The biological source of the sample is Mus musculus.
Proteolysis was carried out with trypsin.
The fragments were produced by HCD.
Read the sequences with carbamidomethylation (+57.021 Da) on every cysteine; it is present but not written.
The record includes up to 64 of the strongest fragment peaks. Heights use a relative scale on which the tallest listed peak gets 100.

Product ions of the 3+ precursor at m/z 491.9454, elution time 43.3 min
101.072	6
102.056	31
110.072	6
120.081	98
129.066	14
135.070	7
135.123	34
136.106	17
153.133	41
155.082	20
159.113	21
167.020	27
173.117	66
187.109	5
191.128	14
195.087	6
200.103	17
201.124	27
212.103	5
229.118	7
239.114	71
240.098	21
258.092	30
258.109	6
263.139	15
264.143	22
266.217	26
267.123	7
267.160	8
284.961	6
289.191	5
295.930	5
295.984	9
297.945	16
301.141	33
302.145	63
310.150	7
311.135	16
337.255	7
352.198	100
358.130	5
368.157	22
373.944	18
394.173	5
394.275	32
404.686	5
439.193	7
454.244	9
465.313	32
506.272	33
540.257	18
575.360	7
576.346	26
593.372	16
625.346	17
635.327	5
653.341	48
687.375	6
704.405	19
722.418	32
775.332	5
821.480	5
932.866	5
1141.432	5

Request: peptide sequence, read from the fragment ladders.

The precursor, m/z 491.9454 with charge state 3+, has neutral mass 1472.814 Da.

We read the y series from the C-terminus, starting from water plus a proton (19.018):
y1 153.133: +134.115 = K(+6.02)
y2 266.217: +113.084 = L/I
y3 337.255: +71.038 = A
y4 394.275: +57.020 = G
y5 465.313: +71.038 = A
y6 593.372: +128.059 = Q
y7 722.418: +129.046 = E
y8 821.480: +99.062 = V
Going from the last y ion to the whole peptide (MH+): 652.34 = residues not identified by this step

With a proton (1.007) as the starting point, the b ladder from the N-terminus reads:
b2 239.114: +238.107 = a gap (could be H + T, in either order)
b3 352.198: +113.084 = L/I
b5 506.272: +154.074 = a gap (could be G + P, in either order)
b6 653.341: +147.069 = F

Combined: {238.107}L{154.074}FVEQAGALK[Label:13C(6)]. These steps give only the mass of each gap. Leu and Ile weigh the same, so both are written L.

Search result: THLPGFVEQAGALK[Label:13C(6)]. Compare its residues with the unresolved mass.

Gap 238.107 -> TH (238.107)
Gap 154.074 -> PG (154.074)
The whole peptide comes to 1472.808 Da, against 1472.814 measured.

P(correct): 0.99
Labelled peaks:
* 153.133 = y1 +K[Label:13C(6)]
* 266.217 = y2 +L
* 337.255 = y3 +A
* 394.275 = y4 +G
* 465.313 = y5 +A
* 593.372 = y6 +Q
* 722.418 = y7 +E
* 821.480 = y8 +V
* 239.114 = b2 +TH
* 352.198 = b3 +L
* 506.272 = b5 +PG
* 653.341 = b6 +F
* 135.123 = y1-H2O
* 136.106 = y1-NH3
* 576.346 = y6-NH3
* 704.405 = y7-H2O
* 635.327 = b6-H2O
* 625.346 = a6
* 129.066 = AG internal
* 155.082 = PG internal
* 200.103 = QA internal
* 201.124 = VE-CO internal
* 229.118 = VE internal
* 240.098 = EQ-H2O internal
* 258.109 = EQ internal
* 101.072 = imm. Q
* 102.056 = imm. E
* 110.072 = imm. H
* 120.081 = imm. F